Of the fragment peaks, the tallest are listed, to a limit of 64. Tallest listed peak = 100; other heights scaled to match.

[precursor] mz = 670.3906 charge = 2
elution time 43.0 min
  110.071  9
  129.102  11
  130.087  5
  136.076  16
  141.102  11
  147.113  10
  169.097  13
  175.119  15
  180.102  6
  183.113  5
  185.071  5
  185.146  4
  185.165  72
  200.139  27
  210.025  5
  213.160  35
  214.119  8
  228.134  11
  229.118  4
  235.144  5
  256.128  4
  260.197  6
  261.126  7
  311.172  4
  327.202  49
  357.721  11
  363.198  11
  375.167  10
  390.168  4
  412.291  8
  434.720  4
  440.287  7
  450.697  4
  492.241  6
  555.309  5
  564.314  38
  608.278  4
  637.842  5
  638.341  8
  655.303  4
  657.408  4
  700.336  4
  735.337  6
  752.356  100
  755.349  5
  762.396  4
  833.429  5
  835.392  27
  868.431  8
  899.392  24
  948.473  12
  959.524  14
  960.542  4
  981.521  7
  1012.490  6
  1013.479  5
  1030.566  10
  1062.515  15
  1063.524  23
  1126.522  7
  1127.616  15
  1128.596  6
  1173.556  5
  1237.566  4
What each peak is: 147.11: y1 +K, 260.20: y2 +L, 657.41: y5 +HFL, 959.52: y8 +SSQ, 1030.57: y9 +A, 1127.62: y10 +P, 564.31: y10++, 213.16: b2 +IV, 555.31: b6, 129.10: y1-H2O, 130.09: y1-NH3, 185.17: a2, 256.13: int PAS, 608.28: int PASSQH, 110.07: imm(H)
Candidate: IVPASSQHFLLK 99%
PTMs: none
Formula: C63H102N16O16
Theoretical neutral mass: 1338.7660 Da
Precursor mass error: +0.5 ppm
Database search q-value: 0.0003
Species: Rattus norvegicus
Measured neutral mass: 1338.767 Da
Probable co-eluting peptide: LVNIM(+15.99)PYESTR, 2+, precursor 669.84. Ions: 175.12: y1, 327.20: b3, 363.20: y3, 440.29: b4, 492.24: y4, 655.30: y5, 752.36: y6, 899.39: y7, 1126.52: y9

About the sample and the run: Species listed for the study: Mus musculus and Rattus norvegicus. The sample was digested using trypsin.